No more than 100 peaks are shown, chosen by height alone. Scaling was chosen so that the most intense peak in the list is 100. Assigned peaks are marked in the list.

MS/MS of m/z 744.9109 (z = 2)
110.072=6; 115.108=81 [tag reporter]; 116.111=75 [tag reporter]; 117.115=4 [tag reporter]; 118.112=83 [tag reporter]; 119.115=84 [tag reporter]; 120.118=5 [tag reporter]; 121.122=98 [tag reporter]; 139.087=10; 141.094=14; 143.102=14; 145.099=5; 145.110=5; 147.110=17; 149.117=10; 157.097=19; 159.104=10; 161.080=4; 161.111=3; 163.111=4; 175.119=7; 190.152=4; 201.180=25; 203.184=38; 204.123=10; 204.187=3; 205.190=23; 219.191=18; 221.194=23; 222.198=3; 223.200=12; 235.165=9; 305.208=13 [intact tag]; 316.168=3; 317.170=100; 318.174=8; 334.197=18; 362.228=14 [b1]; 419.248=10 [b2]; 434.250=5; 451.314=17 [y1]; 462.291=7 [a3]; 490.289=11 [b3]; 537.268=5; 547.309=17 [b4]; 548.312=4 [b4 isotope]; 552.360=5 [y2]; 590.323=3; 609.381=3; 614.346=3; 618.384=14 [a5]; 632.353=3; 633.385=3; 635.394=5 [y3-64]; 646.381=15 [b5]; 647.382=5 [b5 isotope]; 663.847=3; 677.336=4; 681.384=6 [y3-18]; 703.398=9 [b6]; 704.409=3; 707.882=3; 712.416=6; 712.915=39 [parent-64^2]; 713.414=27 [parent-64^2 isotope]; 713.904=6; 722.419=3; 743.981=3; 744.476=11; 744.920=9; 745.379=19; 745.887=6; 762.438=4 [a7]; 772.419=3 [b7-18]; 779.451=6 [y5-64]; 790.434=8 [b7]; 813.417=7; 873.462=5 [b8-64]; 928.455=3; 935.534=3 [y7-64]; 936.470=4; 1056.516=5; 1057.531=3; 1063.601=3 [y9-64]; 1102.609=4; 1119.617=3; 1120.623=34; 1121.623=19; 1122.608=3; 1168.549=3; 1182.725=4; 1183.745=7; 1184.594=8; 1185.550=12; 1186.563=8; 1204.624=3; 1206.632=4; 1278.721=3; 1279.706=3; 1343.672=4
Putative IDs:
#1 (+304.21)-GGAGVGSM(+15.99)TK(+304.21) (high, 90%)
Elemental formula: C48[13C]14H109N17[15N]2O20S | Calculated mass: 1487.8227 Da | Mass error: -10.4 ppm | Bond coverage: 9 of 9 | Observed mass: 1487.807 Da | Order taken from the database: none

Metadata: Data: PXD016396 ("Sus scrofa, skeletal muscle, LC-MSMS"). Taxonomy: Sus scrofa domesticus. Recorded for this sample: run type: fraction series; strain: Duroc x Landrace x Large White crossbred; material: longissimus dorsi skeletal muscle; multiplexed diets: control (1.31% lysine), lysine deficiency (0.83% lysine), lysine rescue, pooled reference; fraction: 10. Proteins were proteolysed with trypsin. Instrument: Orbitrap Fusion (fragmentation by HCD).